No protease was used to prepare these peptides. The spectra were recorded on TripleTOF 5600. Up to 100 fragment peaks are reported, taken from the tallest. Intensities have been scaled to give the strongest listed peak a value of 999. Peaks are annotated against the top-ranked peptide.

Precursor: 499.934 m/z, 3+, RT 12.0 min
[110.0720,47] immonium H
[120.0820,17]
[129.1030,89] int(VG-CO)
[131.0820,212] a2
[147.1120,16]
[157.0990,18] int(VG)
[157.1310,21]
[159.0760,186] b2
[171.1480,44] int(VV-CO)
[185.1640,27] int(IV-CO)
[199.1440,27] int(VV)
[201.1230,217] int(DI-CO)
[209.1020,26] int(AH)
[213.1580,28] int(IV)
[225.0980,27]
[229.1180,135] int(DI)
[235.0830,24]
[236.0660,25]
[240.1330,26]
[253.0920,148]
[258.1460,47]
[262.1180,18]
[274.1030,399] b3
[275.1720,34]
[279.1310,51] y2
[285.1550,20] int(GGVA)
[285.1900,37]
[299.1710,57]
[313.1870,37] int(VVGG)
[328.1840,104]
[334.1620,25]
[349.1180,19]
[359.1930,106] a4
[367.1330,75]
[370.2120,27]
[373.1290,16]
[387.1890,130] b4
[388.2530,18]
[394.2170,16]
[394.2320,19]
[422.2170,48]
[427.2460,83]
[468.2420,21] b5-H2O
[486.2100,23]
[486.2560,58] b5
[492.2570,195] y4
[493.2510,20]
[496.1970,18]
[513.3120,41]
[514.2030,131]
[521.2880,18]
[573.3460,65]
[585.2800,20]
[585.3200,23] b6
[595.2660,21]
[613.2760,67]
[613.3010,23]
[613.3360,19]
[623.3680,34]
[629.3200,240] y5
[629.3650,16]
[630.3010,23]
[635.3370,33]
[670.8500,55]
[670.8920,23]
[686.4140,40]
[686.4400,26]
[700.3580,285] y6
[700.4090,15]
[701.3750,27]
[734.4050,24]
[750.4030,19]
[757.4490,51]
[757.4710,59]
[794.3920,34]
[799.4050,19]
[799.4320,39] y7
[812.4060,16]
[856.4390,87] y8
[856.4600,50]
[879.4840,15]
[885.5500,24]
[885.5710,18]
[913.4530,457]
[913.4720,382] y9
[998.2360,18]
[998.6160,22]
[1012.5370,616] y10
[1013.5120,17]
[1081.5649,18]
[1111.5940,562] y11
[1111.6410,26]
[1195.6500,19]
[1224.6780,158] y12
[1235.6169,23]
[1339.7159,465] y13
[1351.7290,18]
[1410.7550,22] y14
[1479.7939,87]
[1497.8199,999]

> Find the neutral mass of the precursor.
Take the m/z, subtract 1.00728, multiply what remains by 3, and you get 1496.780 Da.

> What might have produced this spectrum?
SADIVVGGVAHGRPY
Chance of being right: 99%
Competing matches: none in contention

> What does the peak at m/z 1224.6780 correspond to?
The signal at m/z 1224.6780 is annotated y12: the last 12 residues (IVVGGVAHGRPY), charge 1+.

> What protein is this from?
DBH-like monooxygenase protein 1 (MOXD1, Q6UVY6), residues 72 to 86.

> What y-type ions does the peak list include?
y2, y4, y5, y6, y7, y8, y9, y10, y11, y12, y13 and y14.

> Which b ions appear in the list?
b2, b3, b4, b5 and b6.